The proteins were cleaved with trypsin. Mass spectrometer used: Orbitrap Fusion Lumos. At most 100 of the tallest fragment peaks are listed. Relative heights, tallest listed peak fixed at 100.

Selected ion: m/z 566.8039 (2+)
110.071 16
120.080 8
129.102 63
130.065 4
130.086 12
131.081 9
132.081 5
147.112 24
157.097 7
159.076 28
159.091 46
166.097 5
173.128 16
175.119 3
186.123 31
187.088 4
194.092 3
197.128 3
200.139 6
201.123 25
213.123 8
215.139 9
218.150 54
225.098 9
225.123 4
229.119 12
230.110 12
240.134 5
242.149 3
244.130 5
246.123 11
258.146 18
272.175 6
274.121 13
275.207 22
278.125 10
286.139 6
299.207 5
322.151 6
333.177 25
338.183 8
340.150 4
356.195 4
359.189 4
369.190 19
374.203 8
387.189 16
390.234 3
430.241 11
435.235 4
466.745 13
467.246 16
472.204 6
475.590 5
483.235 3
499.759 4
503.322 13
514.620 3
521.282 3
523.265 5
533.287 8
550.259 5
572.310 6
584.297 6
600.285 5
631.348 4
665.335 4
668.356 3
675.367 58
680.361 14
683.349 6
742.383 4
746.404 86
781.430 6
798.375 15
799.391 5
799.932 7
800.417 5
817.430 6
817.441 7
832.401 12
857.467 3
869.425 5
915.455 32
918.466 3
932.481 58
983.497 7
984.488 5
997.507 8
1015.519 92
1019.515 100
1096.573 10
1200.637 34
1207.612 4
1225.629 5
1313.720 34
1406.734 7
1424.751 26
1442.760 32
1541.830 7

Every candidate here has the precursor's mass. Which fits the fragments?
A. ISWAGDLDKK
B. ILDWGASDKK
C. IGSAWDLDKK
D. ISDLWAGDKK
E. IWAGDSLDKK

Answer: A

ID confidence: secure, 99%
Assigned peaks:
y1-H2O 129.102
y1-NH3 130.086
y1 147.112
immonium W 159.091
a2 173.128
b2 201.123
y2 275.207
int. GDL 286.139
y6^2 338.183
b3-H2O 369.190
y3 390.234
y8^2 466.745
y8^2+i 467.246
y4 503.322
y6 675.367
y7 746.404
y8-NH3 915.455
y8 932.481
y9 1019.515